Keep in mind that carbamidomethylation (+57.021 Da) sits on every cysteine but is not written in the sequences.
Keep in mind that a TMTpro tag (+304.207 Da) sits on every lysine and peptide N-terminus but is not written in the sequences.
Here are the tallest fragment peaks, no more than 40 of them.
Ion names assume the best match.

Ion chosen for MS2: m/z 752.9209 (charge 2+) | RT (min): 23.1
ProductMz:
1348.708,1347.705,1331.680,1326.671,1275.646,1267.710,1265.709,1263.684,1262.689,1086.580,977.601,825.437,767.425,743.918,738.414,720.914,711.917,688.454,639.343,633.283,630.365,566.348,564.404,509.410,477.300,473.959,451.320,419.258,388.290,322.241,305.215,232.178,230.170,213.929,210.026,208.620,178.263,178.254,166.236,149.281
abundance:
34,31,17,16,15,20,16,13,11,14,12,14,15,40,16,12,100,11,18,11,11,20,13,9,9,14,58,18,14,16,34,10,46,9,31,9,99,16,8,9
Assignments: 451.320 is y1 +K, 566.348 is y2 +D, 767.425 is y4 +SN, 1086.580 is y7 +GYV, 419.258 is b1 +N, 639.343 is b3 +GY, 738.414 is b4 +V, 825.437 is b5 +S, 743.918 is precursor-H2O++, 305.215 is cleaved tag
Best candidate: NGYVSNDK, secure
Modified residues: only the fixed ones
Error: +6.2 ppm
Matched intensity: 28%
Protein match: Coagulation factor XIII B chain (F13b, Q07968)
Location: 99-106
Organism: Mus musculus
Measured neutral mass: 1503.827 Da

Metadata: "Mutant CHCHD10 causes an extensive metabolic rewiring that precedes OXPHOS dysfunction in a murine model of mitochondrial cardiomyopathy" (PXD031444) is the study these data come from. This one is from Mus musculus. Sample conditions: material: heart. The digestion used trypsin. Acquisition: HCD on Orbitrap Fusion Lumos.